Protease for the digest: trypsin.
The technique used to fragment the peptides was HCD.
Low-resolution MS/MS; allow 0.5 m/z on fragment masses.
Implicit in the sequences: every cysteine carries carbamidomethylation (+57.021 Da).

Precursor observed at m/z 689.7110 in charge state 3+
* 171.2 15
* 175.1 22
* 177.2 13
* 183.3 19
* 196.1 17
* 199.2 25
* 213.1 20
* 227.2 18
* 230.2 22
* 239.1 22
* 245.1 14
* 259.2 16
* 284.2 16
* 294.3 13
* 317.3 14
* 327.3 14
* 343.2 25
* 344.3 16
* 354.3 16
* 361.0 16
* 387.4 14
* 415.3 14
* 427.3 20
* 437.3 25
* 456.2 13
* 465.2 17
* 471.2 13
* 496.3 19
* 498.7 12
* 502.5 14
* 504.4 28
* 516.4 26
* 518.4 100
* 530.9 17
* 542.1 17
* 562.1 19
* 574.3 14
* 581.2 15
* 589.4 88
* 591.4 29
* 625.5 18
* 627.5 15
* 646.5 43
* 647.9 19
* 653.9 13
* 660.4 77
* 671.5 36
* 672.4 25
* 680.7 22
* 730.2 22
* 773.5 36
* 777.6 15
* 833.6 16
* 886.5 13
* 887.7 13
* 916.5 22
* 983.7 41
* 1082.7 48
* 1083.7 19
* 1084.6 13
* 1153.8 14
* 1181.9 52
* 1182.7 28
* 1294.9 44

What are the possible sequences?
{"[+42.0106]-TEQTRPLDVVILAAGQGTR": "secure"}

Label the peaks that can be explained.
- y5, 518.4
- y6, 589.4
- y7, 660.4
- b10, 1181.9
- b9, 1082.7
- b11, 1294.9
- b8, 983.7
- y8, 773.5
- b10 M+1, 1182.7
- y1, 175.1
- b9 M+1, 1083.7
- b9 2+, 542.1
- y2-NH3, 259.2
- y8 2+, 387.4
- b4, 502.5
- b17-H2O 2+, 887.7
- y9, 886.5

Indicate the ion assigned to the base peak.
You are looking at y5 at m/z 518.4, which corresponds to the last 5 residues (GQGTR), charge 1+.

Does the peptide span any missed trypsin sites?
None.